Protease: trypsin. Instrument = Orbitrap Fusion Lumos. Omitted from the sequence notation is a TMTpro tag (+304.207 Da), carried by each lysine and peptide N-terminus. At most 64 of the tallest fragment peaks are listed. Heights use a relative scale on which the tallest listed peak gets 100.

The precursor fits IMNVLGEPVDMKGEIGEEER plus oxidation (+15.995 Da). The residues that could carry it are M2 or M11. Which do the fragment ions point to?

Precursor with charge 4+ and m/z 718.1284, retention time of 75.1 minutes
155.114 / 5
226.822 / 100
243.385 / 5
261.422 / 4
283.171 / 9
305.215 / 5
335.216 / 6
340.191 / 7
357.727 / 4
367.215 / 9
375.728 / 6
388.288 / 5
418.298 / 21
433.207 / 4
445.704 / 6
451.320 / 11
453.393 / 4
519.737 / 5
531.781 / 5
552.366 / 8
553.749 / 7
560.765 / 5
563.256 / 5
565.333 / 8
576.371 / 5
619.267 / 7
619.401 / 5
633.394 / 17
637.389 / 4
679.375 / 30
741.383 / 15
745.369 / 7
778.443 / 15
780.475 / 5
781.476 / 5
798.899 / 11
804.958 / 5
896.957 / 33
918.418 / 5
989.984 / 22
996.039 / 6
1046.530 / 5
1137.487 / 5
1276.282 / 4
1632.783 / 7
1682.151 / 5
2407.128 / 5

Compatible with b3 at 679.375, y13^2 at 896.957 and y15^2 at 989.984: M2. Not compatible: M11. The site turns out to be M2: IM(ox)NVLGEPVDMKGEIGEEER.

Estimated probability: 99%
Peaks accounted for:
mz,ion
896.957,y13^2
679.375,b3
989.984,y15^2
418.298,b1
778.443,b4
741.383,y10^2
798.899,y11^2
565.333,b2
619.267,y5
1046.530,y16^2
305.215,intact tag
918.418,y8
433.207,y3